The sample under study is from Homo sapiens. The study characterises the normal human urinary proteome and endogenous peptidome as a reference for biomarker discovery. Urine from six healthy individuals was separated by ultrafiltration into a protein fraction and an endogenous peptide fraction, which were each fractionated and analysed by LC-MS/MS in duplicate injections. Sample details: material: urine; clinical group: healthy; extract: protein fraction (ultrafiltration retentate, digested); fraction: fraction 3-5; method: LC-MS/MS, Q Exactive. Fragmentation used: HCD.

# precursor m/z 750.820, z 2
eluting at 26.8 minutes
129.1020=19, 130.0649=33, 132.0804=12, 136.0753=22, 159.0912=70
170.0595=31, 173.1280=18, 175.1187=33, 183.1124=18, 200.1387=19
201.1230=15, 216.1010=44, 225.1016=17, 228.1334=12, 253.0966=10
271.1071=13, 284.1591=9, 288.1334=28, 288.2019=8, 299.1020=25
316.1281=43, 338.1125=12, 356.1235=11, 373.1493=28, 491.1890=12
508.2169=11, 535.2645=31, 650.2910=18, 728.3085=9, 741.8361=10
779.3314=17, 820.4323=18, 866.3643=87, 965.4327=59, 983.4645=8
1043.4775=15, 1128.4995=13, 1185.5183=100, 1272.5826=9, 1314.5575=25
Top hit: WEGYVSEDC[Carbamidomethyl]SIR
Probability correct: 0.90
Mods: carbamidomethylation on C9
Chemical formula: C64H93N17O23S
Theoretical neutral mass: 1499.6351 Da
Fragment matches:
* 136.0753 = imm. Y
* 159.0912 = imm. W
* 173.1280 = int. SI-28
* 175.1187 = y_1
* 183.1124 = int. SI-18
* 201.1230 = int. SI
* 288.1334 = a_2
* 288.2019 = y_2
* 316.1281 = b_2
* 373.1493 = b_3
* 535.2645 = y_4
* 650.2910 = y_5
* 779.3314 = y_6
* 866.3643 = y_7
* 965.4327 = y_8
* 1128.4995 = y_9
* 1185.5183 = y_10
* 1314.5575 = y_11